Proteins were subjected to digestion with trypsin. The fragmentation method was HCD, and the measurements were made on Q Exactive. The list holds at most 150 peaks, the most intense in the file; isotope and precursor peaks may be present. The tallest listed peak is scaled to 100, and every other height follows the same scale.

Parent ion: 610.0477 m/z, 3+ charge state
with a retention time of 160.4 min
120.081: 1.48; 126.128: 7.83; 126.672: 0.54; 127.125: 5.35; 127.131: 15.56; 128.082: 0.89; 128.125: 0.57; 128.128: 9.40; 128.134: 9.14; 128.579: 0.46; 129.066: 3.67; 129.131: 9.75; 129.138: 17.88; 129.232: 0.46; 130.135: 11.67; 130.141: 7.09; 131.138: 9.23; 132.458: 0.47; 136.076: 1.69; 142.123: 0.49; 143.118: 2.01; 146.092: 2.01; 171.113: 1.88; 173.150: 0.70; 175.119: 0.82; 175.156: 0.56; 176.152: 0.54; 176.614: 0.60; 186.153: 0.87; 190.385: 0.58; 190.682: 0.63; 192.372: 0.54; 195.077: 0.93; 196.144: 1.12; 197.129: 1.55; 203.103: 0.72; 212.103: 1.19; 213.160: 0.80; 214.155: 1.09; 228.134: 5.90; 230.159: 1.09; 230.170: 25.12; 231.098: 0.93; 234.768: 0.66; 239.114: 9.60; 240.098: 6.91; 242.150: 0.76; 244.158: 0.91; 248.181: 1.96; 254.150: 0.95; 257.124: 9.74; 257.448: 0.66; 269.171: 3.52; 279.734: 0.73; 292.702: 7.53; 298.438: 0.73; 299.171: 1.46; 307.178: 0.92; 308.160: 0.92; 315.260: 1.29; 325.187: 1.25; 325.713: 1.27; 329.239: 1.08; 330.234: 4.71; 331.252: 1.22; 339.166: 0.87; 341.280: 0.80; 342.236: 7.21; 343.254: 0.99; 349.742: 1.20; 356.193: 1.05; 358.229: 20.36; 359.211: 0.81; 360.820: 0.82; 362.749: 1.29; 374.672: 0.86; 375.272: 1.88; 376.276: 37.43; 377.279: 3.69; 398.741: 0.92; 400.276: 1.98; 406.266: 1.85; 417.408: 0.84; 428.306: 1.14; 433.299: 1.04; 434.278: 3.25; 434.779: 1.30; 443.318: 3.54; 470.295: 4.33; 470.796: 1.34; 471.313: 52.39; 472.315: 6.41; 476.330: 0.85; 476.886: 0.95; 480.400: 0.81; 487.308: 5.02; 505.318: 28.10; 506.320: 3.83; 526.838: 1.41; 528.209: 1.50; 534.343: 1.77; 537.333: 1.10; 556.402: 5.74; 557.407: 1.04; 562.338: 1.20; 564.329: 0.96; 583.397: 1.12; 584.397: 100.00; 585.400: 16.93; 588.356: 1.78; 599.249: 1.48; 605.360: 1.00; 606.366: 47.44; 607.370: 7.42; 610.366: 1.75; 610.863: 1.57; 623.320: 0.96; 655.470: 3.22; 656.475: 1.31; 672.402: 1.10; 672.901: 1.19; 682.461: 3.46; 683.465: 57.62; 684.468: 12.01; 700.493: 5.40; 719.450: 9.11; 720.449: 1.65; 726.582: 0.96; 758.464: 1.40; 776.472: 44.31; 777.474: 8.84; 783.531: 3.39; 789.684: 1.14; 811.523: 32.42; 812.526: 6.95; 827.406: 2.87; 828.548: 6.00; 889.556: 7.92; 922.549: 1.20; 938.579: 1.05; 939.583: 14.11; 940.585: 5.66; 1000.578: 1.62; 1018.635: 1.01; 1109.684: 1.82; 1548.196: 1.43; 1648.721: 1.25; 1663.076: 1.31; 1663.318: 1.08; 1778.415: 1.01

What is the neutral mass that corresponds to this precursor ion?
1827.121 Da, from (m/z − 1.00728) × 3.

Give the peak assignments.
376.28 -> y1, 505.32 -> y2, 606.37 -> y3, 719.45 -> y4, 776.47 -> y5, 889.56 -> y6, 358.23 -> b1, 471.31 -> b2, 584.40 -> b3, 683.47 -> b4, 811.52 -> b5, 939.58 -> b6, 1109.68 -> b8, 487.31 -> y2-H2O, 244.16 -> y2-H2O^2, 588.36 -> y3-H2O, 758.46 -> y5-H2O, 1000.58 -> y7-NH3, 564.33 -> y8-H2O^2, 922.55 -> b6-NH3, 330.23 -> a1, 443.32 -> a2, 556.40 -> a3, 655.47 -> a4, 783.53 -> a5, 143.12 -> internal LG-CO, 171.11 -> internal LG, 203.10 -> internal TE-CO, 213.16 -> internal LV, 214.16 -> internal QL-CO, 228.13 -> internal VQ, 231.10 -> internal TE, 242.15 -> internal QL, 257.12 -> internal QQ, 299.17 -> internal QLG, 356.19 -> internal VQQ, 230.17 -> whole tag, 126.13 -> reporter, 127.13 -> reporter, 127.13 -> reporter, 128.13 -> reporter, 128.13 -> reporter, 128.13 -> reporter, 129.13 -> reporter, 129.14 -> reporter, 130.14 -> reporter, 130.14 -> reporter, 131.14 -> reporter, 377.28 -> y1 M+1, 472.32 -> b2 M+1, 506.32 -> y2 M+1, 557.41 -> a3 M+1, 585.40 -> b3 M+1, 607.37 -> y3 M+1, 656.48 -> a4 M+1, 684.47 -> b4 M+1, 720.45 -> y4 M+1, 777.47 -> y5 M+1, 812.53 -> b5 M+1, 940.59 -> b6 M+1

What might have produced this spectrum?
[TMT6plex]-QLLVQQLGLTEK[TMT6plex]
Match probability: 99%

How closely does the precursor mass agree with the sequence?
By calculation the m/z is 610.0485, which means an error of -1.2 ppm.

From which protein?
Rho guanine nucleotide exchange factor 12 (ARHGEF12, Q9NZN5), residues 1261 to 1272.

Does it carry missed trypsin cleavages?
No, none.

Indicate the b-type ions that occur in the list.
b1, b2, b3, b4, b5, b6 and b8.